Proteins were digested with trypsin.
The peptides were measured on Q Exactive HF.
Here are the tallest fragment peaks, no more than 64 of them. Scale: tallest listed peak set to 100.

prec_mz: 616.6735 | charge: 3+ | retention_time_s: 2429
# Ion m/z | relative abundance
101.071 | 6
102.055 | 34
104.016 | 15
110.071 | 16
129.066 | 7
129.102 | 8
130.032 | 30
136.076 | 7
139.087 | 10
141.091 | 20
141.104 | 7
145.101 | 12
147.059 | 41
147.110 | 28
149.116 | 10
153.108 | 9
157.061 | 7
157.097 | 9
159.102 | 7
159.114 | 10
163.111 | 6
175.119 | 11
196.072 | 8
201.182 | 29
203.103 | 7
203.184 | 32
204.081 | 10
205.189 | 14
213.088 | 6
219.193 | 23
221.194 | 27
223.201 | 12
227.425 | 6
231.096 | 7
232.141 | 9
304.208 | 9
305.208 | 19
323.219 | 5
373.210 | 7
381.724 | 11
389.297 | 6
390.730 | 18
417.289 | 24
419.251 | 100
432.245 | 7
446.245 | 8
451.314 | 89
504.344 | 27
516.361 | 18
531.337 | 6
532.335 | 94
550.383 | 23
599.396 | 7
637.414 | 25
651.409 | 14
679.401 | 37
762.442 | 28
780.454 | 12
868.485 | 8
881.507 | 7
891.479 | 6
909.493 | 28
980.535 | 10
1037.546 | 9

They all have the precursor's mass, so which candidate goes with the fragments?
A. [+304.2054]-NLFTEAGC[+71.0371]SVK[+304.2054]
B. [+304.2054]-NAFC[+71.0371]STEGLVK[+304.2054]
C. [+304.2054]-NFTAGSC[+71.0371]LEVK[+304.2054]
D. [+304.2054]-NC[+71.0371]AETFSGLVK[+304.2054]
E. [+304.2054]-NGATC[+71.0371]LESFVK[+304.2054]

A: [+304.2054]-NLFTEAGC[+71.0371]SVK[+304.2054].

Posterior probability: 90%
Fragment matches:
419.251	b1
532.335	b2
451.314	y1
679.401	b3
102.055	imm. E
909.493	b5
762.442	b4-H2O
504.344	a2
637.414	y3
550.383	y2
305.208	intact tag
651.409	a3
780.454	b4
980.535	b6
1037.546	b7
868.485	y5
231.096	internal TE
129.066	internal AG
203.103	internal TE-CO
213.088	internal TE-H2O
101.071	internal AG-CO
891.479	b5-H2O